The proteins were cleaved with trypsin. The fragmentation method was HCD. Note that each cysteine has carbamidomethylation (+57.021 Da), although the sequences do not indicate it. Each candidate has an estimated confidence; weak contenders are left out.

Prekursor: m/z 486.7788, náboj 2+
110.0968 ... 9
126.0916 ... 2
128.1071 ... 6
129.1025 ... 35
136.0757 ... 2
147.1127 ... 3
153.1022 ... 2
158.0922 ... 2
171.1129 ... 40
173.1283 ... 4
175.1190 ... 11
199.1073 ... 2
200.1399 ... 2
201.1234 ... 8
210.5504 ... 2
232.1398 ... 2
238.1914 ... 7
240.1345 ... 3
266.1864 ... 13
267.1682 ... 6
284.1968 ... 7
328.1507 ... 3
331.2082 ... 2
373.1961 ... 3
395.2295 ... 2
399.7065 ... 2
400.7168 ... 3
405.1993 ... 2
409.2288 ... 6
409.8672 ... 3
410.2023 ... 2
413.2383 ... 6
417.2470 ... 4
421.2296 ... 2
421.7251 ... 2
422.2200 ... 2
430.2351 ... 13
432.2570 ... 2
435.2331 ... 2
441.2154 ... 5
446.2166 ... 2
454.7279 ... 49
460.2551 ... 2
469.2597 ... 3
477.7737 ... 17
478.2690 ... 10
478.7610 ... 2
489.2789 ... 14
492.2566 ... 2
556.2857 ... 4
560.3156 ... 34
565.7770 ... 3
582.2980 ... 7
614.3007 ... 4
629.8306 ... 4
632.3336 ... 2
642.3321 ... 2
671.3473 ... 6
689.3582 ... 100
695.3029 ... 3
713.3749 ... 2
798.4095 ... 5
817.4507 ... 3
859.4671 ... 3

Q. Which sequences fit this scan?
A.
  (ac)-LKEAGTVGR, 99%

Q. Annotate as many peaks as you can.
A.
| m/z | ion |
|---|---|
| 128.1071 | a_1 |
| 158.0922 | y_1-NH3 |
| 173.1283 | internal TV-CO |
| 175.1190 | y_1 |
| 201.1234 | internal TV |
| 232.1398 | y_2 |
| 266.1864 | b_2-H2O |
| 267.1682 | b_2-NH3 |
| 284.1968 | b_2 |
| 331.2082 | y_3 |
| 395.2295 | b_3-H2O |
| 400.7168 | y_8-NH3^2 |
| 409.2288 | y_8^2 |
| 413.2383 | b_3 |
| 432.2570 | y_4 |
| 477.7737 | parent-H2O^2 |
| 478.2690 | parent-NH3^2 |
| 489.2789 | y_5 |
| 560.3156 | y_6 |
| 671.3473 | y_7-H2O |
| 689.3582 | y_7 |
| 817.4507 | y_8 |

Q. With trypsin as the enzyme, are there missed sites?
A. Cleavage was missed after K2, for a total of 1.

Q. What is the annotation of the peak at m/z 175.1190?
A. Identity of m/z 175.1190: y_1 - the last residue (R), charge 1+.

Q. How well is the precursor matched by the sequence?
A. The calculated m/z comes out at 486.7773, for an error of +3.1 ppm.